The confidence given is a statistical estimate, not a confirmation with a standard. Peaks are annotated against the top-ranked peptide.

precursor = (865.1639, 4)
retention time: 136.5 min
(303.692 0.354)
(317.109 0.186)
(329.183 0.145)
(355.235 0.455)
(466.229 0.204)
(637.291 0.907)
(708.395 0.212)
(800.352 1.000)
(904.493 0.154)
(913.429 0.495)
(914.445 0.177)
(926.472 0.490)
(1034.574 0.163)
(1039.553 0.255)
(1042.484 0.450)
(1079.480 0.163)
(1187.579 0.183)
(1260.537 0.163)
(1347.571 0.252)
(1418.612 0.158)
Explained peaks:
mz,ion
466.229,y4+
637.291,y6+
800.352,y7+
913.429,y8+
1042.484,y9+
1260.537,y11+
1347.571,y12+
1418.612,y13+
355.235,b3+
926.472,b8+
1039.553,b9+
Match: ILQLDDLDITNLEQSNDVASSMELYGNFGDK
ID confidence: 0.90
Close rivals: none in contention
Modified residues: none; Calculated mass: 3456.6243 Da; Precursor mass error: +0.6 ppm; Matched intensity: 74%; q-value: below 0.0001

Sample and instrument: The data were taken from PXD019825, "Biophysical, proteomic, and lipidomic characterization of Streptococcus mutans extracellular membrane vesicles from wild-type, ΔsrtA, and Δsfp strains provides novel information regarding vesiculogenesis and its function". Sample: Streptococcus mutans serotype C. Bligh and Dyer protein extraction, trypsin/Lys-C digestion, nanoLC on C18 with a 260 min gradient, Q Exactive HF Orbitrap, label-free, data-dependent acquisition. Sample conditions: material: cytoplasmic membrane; medium: Terleckyj defined medium; genotype: srtA deletion. Peptides were generated by digestion with trypsin. Measured on Q Exactive HF.